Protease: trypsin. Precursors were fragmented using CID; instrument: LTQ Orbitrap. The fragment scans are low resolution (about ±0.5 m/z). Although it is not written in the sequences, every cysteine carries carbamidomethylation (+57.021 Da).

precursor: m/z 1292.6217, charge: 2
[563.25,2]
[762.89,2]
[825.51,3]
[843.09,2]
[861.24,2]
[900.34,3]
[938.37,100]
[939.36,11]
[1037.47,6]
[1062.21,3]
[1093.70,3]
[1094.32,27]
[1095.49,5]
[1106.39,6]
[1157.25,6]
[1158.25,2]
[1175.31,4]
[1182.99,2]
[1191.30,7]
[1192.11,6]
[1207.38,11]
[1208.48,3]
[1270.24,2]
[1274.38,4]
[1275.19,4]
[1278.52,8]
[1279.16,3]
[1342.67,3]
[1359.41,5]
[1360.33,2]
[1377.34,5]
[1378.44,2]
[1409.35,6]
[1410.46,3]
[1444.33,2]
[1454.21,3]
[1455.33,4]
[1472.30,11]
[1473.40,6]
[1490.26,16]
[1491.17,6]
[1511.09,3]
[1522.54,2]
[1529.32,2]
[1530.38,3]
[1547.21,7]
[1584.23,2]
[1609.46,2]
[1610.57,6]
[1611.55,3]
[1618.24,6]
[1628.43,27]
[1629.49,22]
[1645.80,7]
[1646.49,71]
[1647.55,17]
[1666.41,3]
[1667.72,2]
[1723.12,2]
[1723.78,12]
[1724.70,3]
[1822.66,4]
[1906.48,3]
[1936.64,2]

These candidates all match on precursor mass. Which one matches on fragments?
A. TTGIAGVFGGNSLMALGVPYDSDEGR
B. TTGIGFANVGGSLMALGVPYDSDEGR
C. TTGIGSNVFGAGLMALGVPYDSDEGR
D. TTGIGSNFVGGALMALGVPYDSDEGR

TTGIGFANVGGSLMALGVPYDSDEGR, choice B. Matched b and y ions stand at 19 for A, 22 for B, 17 for C and 17 for D.

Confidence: 0.99
Annotation: 563.25 y5, 938.37 y8, 1037.47 y9, 1094.32 y10, 1207.38 y11, 1278.52 y12, 1409.35 y13, 1522.54 y14, 1723.78 y17, 1822.66 y18, 1936.64 y19, 1106.39 y22++, 1175.31 b13, 1646.49 b18, 900.34 b10-H2O, 939.36 y8 isotope, 1095.49 y10 isotope, 1208.48 y11 isotope, 1410.46 y13 isotope, 1647.55 b18 isotope, 1724.70 y17 isotope